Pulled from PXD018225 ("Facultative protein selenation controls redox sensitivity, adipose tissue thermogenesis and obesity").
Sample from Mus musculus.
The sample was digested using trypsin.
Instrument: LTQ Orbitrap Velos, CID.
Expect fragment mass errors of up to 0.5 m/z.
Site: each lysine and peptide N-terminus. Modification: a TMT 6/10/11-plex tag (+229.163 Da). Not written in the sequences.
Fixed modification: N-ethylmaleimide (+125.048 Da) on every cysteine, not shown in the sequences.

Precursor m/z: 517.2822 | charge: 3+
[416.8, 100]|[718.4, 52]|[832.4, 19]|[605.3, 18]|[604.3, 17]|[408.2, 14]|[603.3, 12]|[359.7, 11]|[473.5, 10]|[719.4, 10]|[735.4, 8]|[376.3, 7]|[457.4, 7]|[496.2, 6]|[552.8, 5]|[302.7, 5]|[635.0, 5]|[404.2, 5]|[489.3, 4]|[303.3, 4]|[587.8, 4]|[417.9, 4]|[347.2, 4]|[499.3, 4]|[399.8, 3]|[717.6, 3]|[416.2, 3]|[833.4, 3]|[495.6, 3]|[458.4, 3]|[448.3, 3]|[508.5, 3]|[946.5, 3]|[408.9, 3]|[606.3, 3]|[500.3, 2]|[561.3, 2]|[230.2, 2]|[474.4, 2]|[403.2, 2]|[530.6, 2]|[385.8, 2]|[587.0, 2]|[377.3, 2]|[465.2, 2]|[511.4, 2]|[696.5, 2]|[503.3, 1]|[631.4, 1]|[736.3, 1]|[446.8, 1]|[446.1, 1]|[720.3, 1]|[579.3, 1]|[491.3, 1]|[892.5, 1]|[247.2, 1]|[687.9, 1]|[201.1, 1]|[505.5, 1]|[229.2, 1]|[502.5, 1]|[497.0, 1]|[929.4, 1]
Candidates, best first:
- NFNLPMCK: 99%
Modified residues: only the fixed ones
Chemical formula: C64[13C]8H114N14[15N]2O17S2
Monoisotopic mass: 1548.8198 Da
Mass error: +3.2 ppm
Intensity explained: 70%
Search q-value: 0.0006
Protein: Succinyl-CoA:3-ketoacid coenzyme A transferase 1, mitochondrial (Oxct1, Q9D0K2)
Position in protein: 229-236
Organism: Mus musculus
Explained peaks: [(376.3, "y1+"), (604.3, "y2+"), (302.7, "y2++"), (735.4, "y3+"), (832.4, "y4+"), (416.8, "y4++"), (473.5, "y5++"), (605.3, "b3+"), (718.4, "b4+"), (359.7, "b4++"), (408.2, "b5++"), (946.5, "b6+"), (587.8, "b7++"), (377.3, "y1+ iso1"), (606.3, "b3+ iso1"), (719.4, "b4+ iso1"), (736.3, "y3+ iso1"), (833.4, "y4+ iso1")]